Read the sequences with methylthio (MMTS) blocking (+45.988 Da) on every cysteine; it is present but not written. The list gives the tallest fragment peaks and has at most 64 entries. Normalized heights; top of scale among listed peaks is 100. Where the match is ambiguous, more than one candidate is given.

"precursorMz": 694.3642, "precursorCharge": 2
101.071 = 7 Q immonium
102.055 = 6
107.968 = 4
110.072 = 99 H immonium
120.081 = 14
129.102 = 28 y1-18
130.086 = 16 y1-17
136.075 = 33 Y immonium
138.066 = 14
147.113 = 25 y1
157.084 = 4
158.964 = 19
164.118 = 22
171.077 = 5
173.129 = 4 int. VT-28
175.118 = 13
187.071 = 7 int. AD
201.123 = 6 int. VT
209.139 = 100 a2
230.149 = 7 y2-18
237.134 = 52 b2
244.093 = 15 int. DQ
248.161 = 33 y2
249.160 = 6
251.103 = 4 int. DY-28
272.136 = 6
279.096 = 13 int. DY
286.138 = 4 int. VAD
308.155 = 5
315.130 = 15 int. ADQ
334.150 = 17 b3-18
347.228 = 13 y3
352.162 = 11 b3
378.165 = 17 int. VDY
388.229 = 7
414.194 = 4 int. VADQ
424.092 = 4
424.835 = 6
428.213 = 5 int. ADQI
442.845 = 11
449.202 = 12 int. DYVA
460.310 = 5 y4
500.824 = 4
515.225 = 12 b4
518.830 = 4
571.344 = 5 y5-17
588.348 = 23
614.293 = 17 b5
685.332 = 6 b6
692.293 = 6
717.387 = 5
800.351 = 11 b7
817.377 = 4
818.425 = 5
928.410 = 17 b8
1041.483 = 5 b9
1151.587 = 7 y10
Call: HVDYVADQIVTK
Certainty: very high, 99%
Next best: -
Mods: none; Precursor mass error: -0.3 ppm; Share of listed intensity explained: 76%; Cleavages seen: 10 of 11; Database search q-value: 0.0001; Organism: Homo sapiens; Residues whose order the peaks leave open: H1-V2

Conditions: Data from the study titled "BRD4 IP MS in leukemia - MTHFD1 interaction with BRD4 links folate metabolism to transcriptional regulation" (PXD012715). Organism(s): Homo sapiens. Conditions of this sample: material: nuclear extract of leukemia cells; treatment: anti-BRD4 pull-down; extract: BRD4 immunopurification, on-bead digest. The protein sample was treated with trypsin for digestion. The peptide ions were fragmented by HCD; the mass spectrometer was Q Exactive.